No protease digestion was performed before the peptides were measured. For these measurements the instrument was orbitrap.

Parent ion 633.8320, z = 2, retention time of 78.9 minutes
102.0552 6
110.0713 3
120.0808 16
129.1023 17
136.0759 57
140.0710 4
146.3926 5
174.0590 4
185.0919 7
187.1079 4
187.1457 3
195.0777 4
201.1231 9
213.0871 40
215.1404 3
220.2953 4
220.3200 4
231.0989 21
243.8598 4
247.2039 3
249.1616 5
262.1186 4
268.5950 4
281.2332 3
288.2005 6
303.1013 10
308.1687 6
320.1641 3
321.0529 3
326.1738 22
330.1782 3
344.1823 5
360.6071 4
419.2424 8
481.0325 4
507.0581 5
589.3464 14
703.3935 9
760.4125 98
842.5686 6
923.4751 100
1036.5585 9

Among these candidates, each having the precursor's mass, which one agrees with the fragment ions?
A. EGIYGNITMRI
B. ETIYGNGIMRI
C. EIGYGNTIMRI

Final answer: B, ETIYGNGIMRI. Matching b and y ions: 2 for A, 9 for B and 2 for C.

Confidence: very strong
Peak assignments: a1 102.0552 | imm(Y) 136.0759 | internal-TI-CO 187.1457 | b2-H2O 213.0871 | internal-TI 215.1404 | b2 231.0989 | y2 288.2005 | b3-H2O 326.1738 | b3 344.1823 | y3 419.2424 | y5 589.3464 | y6 703.3935 | y7 760.4125 | y8 923.4751 | y9 1036.5585